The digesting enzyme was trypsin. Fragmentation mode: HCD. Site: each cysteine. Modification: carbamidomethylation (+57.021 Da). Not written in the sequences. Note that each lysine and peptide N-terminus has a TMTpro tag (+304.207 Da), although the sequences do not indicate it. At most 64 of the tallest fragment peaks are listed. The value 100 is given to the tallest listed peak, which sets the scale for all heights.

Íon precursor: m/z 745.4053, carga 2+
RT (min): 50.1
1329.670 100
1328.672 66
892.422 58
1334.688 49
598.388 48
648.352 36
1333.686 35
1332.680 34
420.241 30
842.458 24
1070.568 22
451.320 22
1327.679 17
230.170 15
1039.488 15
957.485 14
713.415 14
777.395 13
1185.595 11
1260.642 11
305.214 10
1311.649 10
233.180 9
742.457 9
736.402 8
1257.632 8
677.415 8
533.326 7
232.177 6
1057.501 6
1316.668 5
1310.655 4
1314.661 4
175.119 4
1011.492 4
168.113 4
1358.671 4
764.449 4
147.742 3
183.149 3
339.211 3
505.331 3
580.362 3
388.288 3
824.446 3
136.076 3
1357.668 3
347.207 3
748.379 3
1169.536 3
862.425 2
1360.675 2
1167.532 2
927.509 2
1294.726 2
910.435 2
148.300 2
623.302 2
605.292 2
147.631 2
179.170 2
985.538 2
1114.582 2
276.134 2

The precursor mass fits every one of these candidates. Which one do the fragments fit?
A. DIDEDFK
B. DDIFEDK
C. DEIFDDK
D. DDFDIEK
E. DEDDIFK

A = DIDEDFK. Looking at matched b and y ions, we get 12 for A, 6 for B, 4 for C, 6 for D and 6 for E.

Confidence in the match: secure
Matched peaks: 305.214 is cleaved tag, 420.241 is b_1, 451.320 is y_1, 505.331 is a_2, 533.326 is b_2, 598.388 is y_2, 648.352 is b_3, 713.415 is y_3, 736.402 is prec-H2O 2+, 777.395 is b_4, 824.446 is y_4-H2O, 842.458 is y_4, 892.422 is b_5, 957.485 is y_5, 1011.492 is a_6, 1039.488 is b_6, 1070.568 is y_6
Probable co-eluting peptide: AEAGDNLGALVR/2 at m/z 745.42, with 175.119 is y_1, 742.457 is y_7, 748.379 is b_5, 862.425 is b_6, 985.538 is y_10, 1114.582 is y_11